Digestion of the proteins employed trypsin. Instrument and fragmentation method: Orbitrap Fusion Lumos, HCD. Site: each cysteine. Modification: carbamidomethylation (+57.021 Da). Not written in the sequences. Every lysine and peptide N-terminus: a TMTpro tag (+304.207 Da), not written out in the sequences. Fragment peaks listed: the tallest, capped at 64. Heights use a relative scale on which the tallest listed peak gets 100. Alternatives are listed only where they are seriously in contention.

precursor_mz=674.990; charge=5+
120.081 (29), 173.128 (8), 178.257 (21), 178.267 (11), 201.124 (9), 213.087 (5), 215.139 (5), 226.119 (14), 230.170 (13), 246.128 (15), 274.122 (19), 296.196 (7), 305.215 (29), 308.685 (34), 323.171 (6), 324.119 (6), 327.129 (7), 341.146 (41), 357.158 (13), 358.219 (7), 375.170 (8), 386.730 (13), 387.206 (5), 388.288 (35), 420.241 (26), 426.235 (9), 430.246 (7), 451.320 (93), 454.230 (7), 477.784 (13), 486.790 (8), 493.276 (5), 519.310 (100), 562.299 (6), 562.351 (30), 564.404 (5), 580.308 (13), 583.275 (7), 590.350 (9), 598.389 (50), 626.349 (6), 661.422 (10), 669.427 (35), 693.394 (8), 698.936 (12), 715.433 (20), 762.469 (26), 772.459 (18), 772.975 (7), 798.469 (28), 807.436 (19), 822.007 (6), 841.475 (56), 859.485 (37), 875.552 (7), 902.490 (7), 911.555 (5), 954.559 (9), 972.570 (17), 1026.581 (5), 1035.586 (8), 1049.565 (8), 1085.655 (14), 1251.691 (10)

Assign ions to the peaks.
451.320 [y1]; 598.389 [y2]; 669.427 [y3]; 798.469 [y4]; 911.555 [y5]; 1026.581 [y6]; 1251.691 [y8]; 626.349 [y8^2+]; 420.241 [b1]; 519.310 [b2]; 715.433 [b4]; 772.459 [b5]; 859.485 [b6]; 972.570 [b7]; 1085.655 [b8]; 841.475 [b6-H2O]; 954.559 [b7-H2O]; 173.128 [int SI-CO]; 201.124 [int SI]; 215.139 [int IT]; 226.119 [int PQ]; 246.128 [int IC-CO]; 274.122 [int IC]; 296.196 [int VPV]; 341.146 [int PQD]; 357.158 [int CIT-H2O]; 375.170 [int CIT]; 387.206 [int IIC]; 454.230 [int PQDI]; 562.351 [int EK]; 583.275 [int PQDIE]; 661.422 [int VEK]; 762.469 [int TVEK]; 120.081 [imm F]; 305.215 [tag ion]

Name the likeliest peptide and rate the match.
DVPVGSIICITVEKPQDIEAFK
Probability correct: 0.99
Not ruled out: none found

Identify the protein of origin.
Dihydrolipoyllysine-residue acetyltransferase component of pyruvate dehydrogenase complex, mitochondrial (Dlat, Q8BMF4), residues 155 to 176.

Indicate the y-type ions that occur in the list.
y1, y2, y3, y4, y5, y6 and y8.

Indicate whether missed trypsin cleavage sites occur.
Count: 0.

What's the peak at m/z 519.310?
Identity of m/z 519.310: b2 - the first 2 residues (DV), charge 1+.